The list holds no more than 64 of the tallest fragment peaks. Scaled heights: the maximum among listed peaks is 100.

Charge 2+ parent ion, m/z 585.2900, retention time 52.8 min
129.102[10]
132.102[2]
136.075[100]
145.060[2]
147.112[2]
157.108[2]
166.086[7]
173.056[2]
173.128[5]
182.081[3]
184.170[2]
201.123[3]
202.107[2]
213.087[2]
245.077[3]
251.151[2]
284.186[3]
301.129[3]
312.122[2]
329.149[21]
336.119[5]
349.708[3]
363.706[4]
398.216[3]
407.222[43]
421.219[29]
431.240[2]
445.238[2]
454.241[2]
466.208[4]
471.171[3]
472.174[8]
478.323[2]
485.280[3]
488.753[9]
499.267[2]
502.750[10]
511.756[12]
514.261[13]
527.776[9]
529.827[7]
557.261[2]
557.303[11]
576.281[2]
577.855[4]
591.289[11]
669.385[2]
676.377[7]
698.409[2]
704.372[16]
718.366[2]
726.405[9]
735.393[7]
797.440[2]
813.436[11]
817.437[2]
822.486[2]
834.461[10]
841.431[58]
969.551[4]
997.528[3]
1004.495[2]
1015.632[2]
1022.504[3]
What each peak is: 166.086 y1 | 329.149 y2 | 466.208 y3 | 735.393 y5 | 834.461 y6 | 997.528 y7 | 499.267 y7 2+ | 527.776 y8 2+ | 173.056 b2 | 336.119 b3 | 591.289 b5 | 704.372 b6 | 841.431 b7 | 421.219 b7 2+ | 1004.495 b8 | 502.750 b8 2+ | 718.366 y5-NH3 | 817.437 y6-NH3 | 145.060 a2 | 676.377 a6 | 813.436 a7 | 576.281 parent-H2O 2+ | 251.151 int IH | 301.129 int HY | 136.075 imm. Y
Rank 1: DGYVRIHYF (99%)
PTMs: none | Chemical formula: C56H76N14O14 | Theoretical neutral mass: 1168.5665 Da | Matched intensity: 62% | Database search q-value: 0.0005 | Species: Homo sapiens | Order not shown by the fragments: none

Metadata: organism=Homo sapiens. The study tests how the acetonitrile concentration used to elute MHC class I ligands from C18 cartridges changes which ligands are recovered, including modified peptides and allele-specific ligands. Immunoprecipitated MHC eluates from one cell line lysate were split and eluted with 5%, 20%, 35%, 50% acetonitrile or a sequential mix. The data also support a new MHC class I ligand prediction algorithm. Sample conditions: strain: LP-1; material: cell line MHC class I immunopeptides; extract: 35% acetonitrile C18 elution. The peptides were analyzed without enzymatic digestion. The mass spectrometer used was Q Exactive, with HCD as the fragmentation method.